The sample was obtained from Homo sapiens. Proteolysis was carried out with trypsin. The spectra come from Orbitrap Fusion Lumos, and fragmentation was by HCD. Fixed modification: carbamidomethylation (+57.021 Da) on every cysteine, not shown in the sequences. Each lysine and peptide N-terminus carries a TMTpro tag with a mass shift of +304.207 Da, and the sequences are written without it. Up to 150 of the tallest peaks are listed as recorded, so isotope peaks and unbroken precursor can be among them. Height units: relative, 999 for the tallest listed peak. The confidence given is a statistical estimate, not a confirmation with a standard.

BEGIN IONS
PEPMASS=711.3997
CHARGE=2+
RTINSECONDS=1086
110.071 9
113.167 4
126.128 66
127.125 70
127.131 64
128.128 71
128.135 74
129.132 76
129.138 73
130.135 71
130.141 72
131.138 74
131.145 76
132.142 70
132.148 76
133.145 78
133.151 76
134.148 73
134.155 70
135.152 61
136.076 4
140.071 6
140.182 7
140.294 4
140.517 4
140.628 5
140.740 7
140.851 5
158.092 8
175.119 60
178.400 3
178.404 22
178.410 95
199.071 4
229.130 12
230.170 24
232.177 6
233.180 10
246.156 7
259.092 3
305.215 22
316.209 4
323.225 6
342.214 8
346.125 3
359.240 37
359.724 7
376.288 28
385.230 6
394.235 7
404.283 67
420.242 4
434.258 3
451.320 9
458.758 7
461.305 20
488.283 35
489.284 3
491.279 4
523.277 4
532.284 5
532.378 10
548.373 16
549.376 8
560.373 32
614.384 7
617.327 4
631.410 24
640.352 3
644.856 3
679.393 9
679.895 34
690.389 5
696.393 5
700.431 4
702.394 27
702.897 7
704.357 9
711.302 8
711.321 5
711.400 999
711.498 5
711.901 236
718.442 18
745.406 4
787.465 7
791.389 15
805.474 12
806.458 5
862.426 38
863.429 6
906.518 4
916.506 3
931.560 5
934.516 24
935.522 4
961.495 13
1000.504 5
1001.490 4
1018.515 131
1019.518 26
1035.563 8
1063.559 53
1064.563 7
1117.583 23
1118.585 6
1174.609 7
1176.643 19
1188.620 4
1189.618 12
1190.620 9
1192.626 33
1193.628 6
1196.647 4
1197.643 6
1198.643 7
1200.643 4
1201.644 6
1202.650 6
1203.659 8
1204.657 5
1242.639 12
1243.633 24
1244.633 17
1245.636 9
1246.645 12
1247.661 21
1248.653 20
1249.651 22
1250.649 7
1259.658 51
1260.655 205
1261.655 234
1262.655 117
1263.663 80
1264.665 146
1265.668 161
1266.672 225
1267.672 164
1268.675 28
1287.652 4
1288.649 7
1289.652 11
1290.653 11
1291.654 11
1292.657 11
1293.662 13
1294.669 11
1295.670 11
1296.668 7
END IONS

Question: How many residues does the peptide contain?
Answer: A total of 11 residues.

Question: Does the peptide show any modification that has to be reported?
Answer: No, none to report.

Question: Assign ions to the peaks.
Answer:
reporter: 126.13
reporter: 127.13
reporter: 127.13
reporter: 128.13
reporter: 128.14
reporter: 129.13
reporter: 129.14
reporter: 130.14
reporter: 130.14
reporter: 131.14
reporter: 131.15
reporter: 132.14
reporter: 132.15
reporter: 133.15
reporter: 133.15
reporter: 134.15
reporter: 134.16
reporter: 135.15
y1-NH3: 158.09
y1: 175.12
y2-NH3: 229.13
y2: 246.16
whole tag: 305.22
y3-NH3: 342.21
int. SEE: 346.13
y3: 359.24
a1: 376.29
b1: 404.28
b2: 461.31
y4: 488.28
y4 isotope: 489.28
a3: 532.38
b3: 560.37
y5: 617.33
b4: 631.41
b5-H2O: 700.43
precursor-H2O++: 702.39
precursor-H2O++ isotope: 702.90
y6: 704.36
precursor++: 711.40
precursor++ isotope: 711.90
b5: 718.44
b6-H2O: 787.47
y7: 791.39
b6: 805.47
y8: 862.43
y8 isotope: 863.43
a7: 906.52
b7-H2O: 916.51
b7: 934.52
b7 isotope: 935.52
y9: 961.50
y10-H2O: 1000.50
y10-NH3: 1001.49
y10: 1018.52
y10 isotope: 1019.52
a8: 1035.56
b8: 1063.56
b8 isotope: 1064.56
b9: 1176.64

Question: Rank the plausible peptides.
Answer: VGVASSEELAR, 0.99

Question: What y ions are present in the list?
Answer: y1, y2, y3, y4, y5, y6, y7, y8, y9 and y10.